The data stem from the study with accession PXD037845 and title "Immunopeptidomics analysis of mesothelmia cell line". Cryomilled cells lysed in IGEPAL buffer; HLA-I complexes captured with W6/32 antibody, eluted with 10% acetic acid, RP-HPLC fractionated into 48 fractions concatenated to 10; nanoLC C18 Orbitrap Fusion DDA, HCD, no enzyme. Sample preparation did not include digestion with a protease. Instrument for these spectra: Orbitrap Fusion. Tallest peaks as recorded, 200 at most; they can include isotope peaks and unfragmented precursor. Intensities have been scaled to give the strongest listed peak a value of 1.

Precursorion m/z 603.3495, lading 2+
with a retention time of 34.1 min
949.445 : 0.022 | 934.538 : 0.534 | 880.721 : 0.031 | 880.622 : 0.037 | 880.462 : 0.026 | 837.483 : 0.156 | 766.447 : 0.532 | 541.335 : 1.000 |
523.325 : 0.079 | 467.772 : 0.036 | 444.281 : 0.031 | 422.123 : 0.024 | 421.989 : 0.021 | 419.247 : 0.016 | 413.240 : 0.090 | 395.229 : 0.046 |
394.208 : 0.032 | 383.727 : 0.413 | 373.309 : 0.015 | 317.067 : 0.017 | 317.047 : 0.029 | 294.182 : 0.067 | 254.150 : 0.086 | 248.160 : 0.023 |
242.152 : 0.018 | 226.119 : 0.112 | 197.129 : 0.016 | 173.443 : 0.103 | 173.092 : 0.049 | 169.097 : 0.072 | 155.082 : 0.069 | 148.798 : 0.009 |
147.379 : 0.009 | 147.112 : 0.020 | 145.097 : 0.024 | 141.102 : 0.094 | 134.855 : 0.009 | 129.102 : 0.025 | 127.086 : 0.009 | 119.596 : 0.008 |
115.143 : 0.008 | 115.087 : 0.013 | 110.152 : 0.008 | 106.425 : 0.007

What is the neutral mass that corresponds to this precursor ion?
1204.684 Da, where the mass equals 2 times (m/z − 1.00728).

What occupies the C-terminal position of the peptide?
K (lysine).

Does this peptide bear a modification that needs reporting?
The answer is no.

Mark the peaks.
y5 at 541.34, y9 at 934.54, y7 at 766.45, y7++ at 383.73, y8 at 837.48, PQ internal at 226.12, PA-CO internal at 141.10, b3-H2O at 254.15, y5-H2O at 523.33, PA internal at 169.10, b2-H2O at 155.08, PPV internal at 294.18, b2 at 173.09, PPVT internal at 395.23, y9++ at 467.77, PAPQ internal at 394.21, y4 at 444.28, y1-H2O at 129.10, a2 at 145.10, y2 at 248.16, y1 at 147.11, y8++ at 419.25, VP internal at 197.13

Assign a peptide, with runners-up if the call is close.
ATVPAPQPPVTK
Confidence: 99%